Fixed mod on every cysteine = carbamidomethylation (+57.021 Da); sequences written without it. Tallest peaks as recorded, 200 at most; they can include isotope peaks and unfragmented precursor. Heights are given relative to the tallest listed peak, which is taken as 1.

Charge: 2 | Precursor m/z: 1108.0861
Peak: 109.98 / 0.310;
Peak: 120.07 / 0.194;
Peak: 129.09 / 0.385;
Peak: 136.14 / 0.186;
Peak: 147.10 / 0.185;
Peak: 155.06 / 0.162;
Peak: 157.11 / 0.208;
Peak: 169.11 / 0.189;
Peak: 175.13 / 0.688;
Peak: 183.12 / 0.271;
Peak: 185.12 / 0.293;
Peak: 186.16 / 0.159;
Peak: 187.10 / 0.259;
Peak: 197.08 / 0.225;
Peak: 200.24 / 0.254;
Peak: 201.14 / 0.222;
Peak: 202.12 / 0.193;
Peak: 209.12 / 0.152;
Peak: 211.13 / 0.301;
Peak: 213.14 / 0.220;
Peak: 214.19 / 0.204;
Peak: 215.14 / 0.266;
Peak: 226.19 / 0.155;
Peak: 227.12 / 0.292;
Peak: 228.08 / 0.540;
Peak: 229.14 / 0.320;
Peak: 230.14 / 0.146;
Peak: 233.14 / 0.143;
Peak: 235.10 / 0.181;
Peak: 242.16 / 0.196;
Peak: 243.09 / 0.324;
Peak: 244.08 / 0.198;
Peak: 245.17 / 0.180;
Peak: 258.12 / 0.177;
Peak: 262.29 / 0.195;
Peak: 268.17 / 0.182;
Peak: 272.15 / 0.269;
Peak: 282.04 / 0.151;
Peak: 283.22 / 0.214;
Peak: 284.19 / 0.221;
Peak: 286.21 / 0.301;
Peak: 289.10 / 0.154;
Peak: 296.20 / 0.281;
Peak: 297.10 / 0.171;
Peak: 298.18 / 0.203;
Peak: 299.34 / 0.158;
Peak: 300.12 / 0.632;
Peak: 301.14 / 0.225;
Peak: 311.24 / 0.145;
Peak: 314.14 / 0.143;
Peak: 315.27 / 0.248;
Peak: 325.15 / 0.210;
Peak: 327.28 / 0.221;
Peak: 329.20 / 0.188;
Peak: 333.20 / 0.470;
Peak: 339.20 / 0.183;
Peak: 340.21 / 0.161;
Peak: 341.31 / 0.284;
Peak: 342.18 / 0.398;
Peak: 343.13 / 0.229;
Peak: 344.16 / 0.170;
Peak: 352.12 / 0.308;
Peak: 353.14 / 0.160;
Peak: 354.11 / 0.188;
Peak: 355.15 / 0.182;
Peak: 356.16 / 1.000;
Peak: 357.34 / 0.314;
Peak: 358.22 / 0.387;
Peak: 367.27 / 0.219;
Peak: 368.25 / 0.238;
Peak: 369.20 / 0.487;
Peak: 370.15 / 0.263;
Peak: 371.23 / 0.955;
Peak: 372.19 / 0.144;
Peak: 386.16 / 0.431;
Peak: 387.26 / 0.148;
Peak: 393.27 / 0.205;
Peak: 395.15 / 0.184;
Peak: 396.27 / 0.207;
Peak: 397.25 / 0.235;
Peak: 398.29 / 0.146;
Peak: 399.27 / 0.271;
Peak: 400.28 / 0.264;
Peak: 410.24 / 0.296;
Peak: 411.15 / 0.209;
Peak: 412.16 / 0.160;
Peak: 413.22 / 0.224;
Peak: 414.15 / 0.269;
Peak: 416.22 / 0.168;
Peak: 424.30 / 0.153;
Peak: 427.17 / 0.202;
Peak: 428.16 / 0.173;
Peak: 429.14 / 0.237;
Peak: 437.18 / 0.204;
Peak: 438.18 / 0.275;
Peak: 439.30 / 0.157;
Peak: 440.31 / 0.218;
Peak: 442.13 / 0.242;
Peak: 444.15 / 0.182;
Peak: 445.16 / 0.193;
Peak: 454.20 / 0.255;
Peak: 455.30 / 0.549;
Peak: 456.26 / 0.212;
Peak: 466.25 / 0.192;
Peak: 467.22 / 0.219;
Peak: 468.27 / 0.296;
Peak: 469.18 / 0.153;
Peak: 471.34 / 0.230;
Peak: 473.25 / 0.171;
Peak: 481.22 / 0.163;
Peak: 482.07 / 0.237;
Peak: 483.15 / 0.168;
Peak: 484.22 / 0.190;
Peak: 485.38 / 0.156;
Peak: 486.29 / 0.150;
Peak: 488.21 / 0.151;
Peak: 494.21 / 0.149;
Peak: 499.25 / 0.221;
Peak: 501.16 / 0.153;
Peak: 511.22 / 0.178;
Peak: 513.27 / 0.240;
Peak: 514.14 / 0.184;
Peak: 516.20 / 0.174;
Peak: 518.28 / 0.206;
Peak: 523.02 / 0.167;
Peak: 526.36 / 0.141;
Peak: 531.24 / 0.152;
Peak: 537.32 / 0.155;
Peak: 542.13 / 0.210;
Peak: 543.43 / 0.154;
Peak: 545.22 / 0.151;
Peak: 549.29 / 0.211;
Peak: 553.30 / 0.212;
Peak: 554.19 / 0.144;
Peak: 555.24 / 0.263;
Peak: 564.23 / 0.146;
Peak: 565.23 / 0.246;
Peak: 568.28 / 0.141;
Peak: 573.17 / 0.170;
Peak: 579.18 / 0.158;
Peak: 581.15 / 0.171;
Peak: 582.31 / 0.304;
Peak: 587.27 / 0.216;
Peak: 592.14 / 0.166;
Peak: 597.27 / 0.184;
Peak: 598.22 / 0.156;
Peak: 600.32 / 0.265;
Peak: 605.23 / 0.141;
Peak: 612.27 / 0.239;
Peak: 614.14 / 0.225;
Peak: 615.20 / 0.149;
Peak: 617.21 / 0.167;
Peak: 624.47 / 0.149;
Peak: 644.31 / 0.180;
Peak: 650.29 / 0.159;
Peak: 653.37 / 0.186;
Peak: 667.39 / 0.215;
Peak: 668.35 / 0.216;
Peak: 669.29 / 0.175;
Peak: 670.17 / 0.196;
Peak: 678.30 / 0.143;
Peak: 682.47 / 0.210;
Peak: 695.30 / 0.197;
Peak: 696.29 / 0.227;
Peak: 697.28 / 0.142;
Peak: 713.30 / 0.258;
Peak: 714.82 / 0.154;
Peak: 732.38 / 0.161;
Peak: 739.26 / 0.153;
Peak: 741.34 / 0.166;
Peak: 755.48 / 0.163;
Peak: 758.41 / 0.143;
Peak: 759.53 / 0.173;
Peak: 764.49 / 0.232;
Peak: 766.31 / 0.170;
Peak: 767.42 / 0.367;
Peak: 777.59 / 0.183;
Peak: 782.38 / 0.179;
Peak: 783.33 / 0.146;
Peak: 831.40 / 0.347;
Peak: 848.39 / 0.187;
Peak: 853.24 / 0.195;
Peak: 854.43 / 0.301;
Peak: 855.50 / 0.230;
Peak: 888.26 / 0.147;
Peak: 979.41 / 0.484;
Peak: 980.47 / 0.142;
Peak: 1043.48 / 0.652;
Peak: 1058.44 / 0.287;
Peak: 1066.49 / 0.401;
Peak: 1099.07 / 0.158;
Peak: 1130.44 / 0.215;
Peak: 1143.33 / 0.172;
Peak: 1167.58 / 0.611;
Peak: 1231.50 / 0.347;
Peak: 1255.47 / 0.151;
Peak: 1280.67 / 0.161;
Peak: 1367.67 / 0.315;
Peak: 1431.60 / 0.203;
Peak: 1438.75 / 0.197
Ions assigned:
175.13: y(1)
371.23: y(3)
518.28: y(4)
617.21: y(5)
831.40: y(7)
1043.48: y(9)
1231.50: y(11)
185.12: b(2)
300.12: b(3)
399.27: b(4)
513.27: b(5)
713.30: b(7)
501.16: y(4)-17
582.31: b(6)-18
695.30: b(7)-18
696.29: b(7)-17
767.42: b(8)-17
854.43: b(9)-17
1367.67: b(14)-17
272.15: a(3)
157.11: a(2) or y(1)-18
600.32: b(6) or y(5)-17
1099.07: precursor-18^2
372.19: y(3) 13C
Ranked matches: {"LADVNSLASLTSPDTIVM[Oxidation]PVR": "99%"}
Theoretical neutral mass: 2214.1566 Da
Measured neutral mass: 2214.158 Da

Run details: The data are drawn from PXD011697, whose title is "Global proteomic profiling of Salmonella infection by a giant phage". The biological source of the sample is Salmonella phage SPN3US. Sample details: material: cells; medium: M9CA medium with glucose. Digestion: trypsin. Which instrument? Orbitrap Fusion Lumos. MS2 resolution: low (0.5 m/z tolerance).